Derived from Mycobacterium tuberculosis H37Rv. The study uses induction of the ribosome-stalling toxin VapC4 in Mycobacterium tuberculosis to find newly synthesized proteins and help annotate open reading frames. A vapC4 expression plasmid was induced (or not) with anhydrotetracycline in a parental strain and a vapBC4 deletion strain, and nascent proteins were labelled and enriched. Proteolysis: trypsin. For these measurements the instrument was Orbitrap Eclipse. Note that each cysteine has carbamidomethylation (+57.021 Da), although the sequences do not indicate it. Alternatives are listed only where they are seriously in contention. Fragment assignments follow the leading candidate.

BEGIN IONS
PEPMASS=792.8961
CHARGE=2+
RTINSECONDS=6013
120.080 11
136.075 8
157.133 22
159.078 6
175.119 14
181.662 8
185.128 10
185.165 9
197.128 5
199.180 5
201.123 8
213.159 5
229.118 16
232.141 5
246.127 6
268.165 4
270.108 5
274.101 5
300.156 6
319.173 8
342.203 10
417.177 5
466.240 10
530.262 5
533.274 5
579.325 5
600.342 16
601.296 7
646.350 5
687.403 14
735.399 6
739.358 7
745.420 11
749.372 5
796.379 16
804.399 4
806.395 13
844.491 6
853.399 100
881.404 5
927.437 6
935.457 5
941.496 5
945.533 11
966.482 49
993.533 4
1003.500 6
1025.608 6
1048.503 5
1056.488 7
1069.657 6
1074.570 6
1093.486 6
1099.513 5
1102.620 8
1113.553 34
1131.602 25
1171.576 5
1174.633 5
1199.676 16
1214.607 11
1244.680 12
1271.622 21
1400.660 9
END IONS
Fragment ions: 175.119: y1; 232.141: y2; 319.173: y3; 466.240: y4; 579.325: y5; 739.358: y6; 796.379: y7; 853.399: y8; 966.482: y9; 1113.553: y10; 1214.607: y11; 1271.622: y12; 1400.660: y13; 185.128: b2; 601.296: b6-H2O; 157.133: a2; 159.078: GT internal; 300.156: LEG internal; 120.080: immonium F
Assignment: ALEGTFLGGCIFSGR [0.99]
Monoisotopic mass: 1583.7766 Da
Cleavages seen: 13 of 14
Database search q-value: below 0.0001
Source protein: KsdD-like steroid dehydrogenase Rv0785 (Rv0785, P71838)
Protein positions: 541-555
Organism: Mycobacterium tuberculosis
Measured neutral mass: 1583.778 Da
Order not fixed by the main ion series: A1-L2
Apparently also in the isolation window: VEILGETVVLAATDR (2+, m/z 793.44): 229.118: b2; 342.203: b3; 646.350: y6; 745.420: y7; 844.491: y8; 945.533: y9; 1131.602: y11; 1244.680: y12